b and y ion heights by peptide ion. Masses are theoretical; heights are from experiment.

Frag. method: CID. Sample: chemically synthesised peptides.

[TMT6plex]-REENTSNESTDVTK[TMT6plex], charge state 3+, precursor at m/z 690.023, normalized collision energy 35
[258.161, 2.0] [b2(2+)];
[288.700, 1.0] [y3(2+)];
[322.682, 2.0] [b3(2+)];
[346.213, 1.0] [y4(2+)];
[376.276, 20.0] [y1];
[379.703, 2.0] [b4(2+)];
[386.271, 1.0] [b1];
[396.737, 2.0] [y5(2+)];
[430.227, 2.0] [b5(2+)];
[473.743, 3.0] [b6(2+)];
[477.323, 43.0] [y2];
[504.774, 3.0] [y7(2+)];
[515.314, 4.0] [b2];
[530.765, 6.0] [b7(2+)];
[561.796, 4.0] [y8(2+)];
[576.392, 41.0] [y3];
[595.286, 38.0] [b8(2+)];
[605.312, 5.0] [y9(2+)];
[638.802, 23.0] [b9(2+)];
[644.357, 7.0] [b3];
[655.836, 13.0] [y10(2+)];
[712.857, 1.0] [y11(2+)];
[746.839, 100.0] [b11(2+)];
[758.399, 2.0] [b4];
[777.378, 2.0] [y12(2+)];
[792.466, 11.0] [y5];
[796.373, 25.0] [b12(2+)];
[846.897, 8.0] [b13(2+)];
[859.447, 2.0] [b5];
[879.498, 15.0] [y6];
[946.479, 4.0] [b6];
[1008.541, 2.0] [y7];
[1060.522, 2.0] [b7];
[1122.584, 1.0] [y8];
[1189.565, 1.0] [b8];
[1209.616, 1.0] [y9]

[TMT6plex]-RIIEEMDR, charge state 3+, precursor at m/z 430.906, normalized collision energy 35
[175.119, 17.0] [y1];
[193.639, 3.0] [b1(2+)];
[250.181, 2.0] [b2(2+)];
[290.146, 2.0] [y2];
[306.723, 2.0] [b3(2+)];
[371.245, 8.0] [b4(2+)];
[386.271, 1.0] [b1];
[421.186, 7.0] [y3];
[435.766, 8.0] [b5(2+)];
[501.286, 8.0] [b6(2+)];
[550.229, 9.0] [y4];
[558.800, 100.0] [b7(2+)];
[679.272, 6.0] [y5];
[792.356, 1.0] [y6]

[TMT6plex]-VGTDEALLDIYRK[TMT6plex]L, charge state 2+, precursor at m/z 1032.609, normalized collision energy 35
[329.239, 6.0] [b1];
[386.260, 3.0] [b2];
[487.308, 6.0] [b3];
[489.360, 7.0] [y2];
[602.335, 53.0] [b4];
[631.905, 1.0] [y8(2+)];
[645.461, 5.0] [y3];
[667.424, 6.0] [y9(2+)];
[731.377, 43.0] [b5];
[788.433, 11.0] [b12(2+)];
[789.459, 7.0] [y11(2+)];
[802.414, 19.0] [b6];
[808.524, 16.0] [y4];
[868.493, 8.0] [y13(2+)];
[915.498, 25.0] [b7];
[921.608, 100.0] [y5];
[967.062, 29.0] [b13(2+)];
[1036.635, 3.0] [y6];
[1143.609, 73.0] [b9];
[1149.719, 13.0] [y7];
[1256.694, 5.0] [b10];
[1262.803, 8.0] [y8];
[1333.840, 19.0] [y9];
[1419.757, 3.0] [b11];
[1462.883, 27.0] [y10];
[1575.858, 3.0] [b12];
[1577.910, 4.0] [y11];
[1678.958, 2.0] [y12];
[1735.979, 7.0] [y13]

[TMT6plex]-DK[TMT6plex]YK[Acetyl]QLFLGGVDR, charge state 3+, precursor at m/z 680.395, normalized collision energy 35
[290.146, 1.0] [y2];
[345.197, 16.0] [b1];
[351.731, 4.0] [b2(2+)];
[433.263, 7.0] [b3(2+)];
[446.236, 5.0] [y4];
[503.257, 29.0] [y5];
[518.316, 39.0] [b4(2+)];
[582.345, 89.0] [b5(2+)];
[616.341, 25.0] [y6];
[638.887, 51.0] [b6(2+)];
[702.455, 2.0] [b2];
[712.421, 77.0] [b7(2+)];
[763.410, 34.0] [y7];
[768.963, 46.0] [b8(2+)];
[797.474, 20.0] [b9(2+)];
[825.985, 24.0] [b10(2+)];
[847.993, 41.0] [y12(2+)];
[865.518, 3.0] [b3];
[875.519, 9.0] [b11(2+)];
[876.494, 29.0] [y8];
[933.032, 100.0] [b12(2+)];
[1004.552, 10.0] [y9];
[1035.624, 5.0] [b4];
[1163.682, 3.0] [b5];
[1174.658, 4.0] [y10];
[1276.767, 2.0] [b6];
[1337.721, 1.0] [y11]

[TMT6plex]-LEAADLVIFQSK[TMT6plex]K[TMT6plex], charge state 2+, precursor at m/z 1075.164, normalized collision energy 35
[343.254, 6.0] [b1];
[376.276, 8.0] [y1];
[472.297, 21.0] [b2];
[543.334, 16.0] [b3];
[604.892, 4.0] [y6(2+)];
[614.371, 15.0] [b4];
[654.426, 2.0] [y7(2+)];
[710.968, 29.0] [y8(2+)];
[729.398, 100.0] [b5];
[733.534, 14.0] [y2];
[768.482, 3.0] [y9(2+)];
[804.000, 3.0] [y10(2+)];
[820.566, 33.0] [y3];
[839.519, 8.0] [y11(2+)];
[842.482, 48.0] [b6];
[887.529, 9.0] [b12(2+)];
[904.040, 5.0] [y12(2+)];
[941.551, 71.0] [b7];
[948.624, 25.0] [y4];
[1054.635, 37.0] [b8];
[1095.693, 57.0] [y5];
[1201.703, 11.0] [b9];
[1208.777, 64.0] [y6];
[1307.845, 28.0] [y7];
[1329.762, 8.0] [b10];
[1416.794, 3.0] [b11];
[1420.929, 53.0] [y8];
[1535.956, 14.0] [y9];
[1606.993, 7.0] [y10];
[1678.030, 12.0] [y11];
[1774.052, 4.0] [b12];
[1807.073, 8.0] [y12]

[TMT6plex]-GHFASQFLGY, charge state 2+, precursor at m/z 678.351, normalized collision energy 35
[352.187, 2.0] [y3];
[365.198, 1.0] [b5(2+)];
[424.251, 3.0] [b2];
[429.227, 25.0] [b6(2+)];
[499.255, 3.0] [y4];
[502.761, 100.0] [b7(2+)];
[559.303, 50.0] [b8(2+)];
[571.319, 3.0] [b3];
[587.814, 57.0] [b9(2+)];
[627.314, 1.0] [y5];
[642.356, 8.0] [b4];
[714.346, 1.0] [y6];
[729.388, 4.0] [b5];
[857.447, 10.0] [b6];
[932.451, 1.0] [y8];
[1004.515, 9.0] [b7];
[1117.599, 1.0] [b8]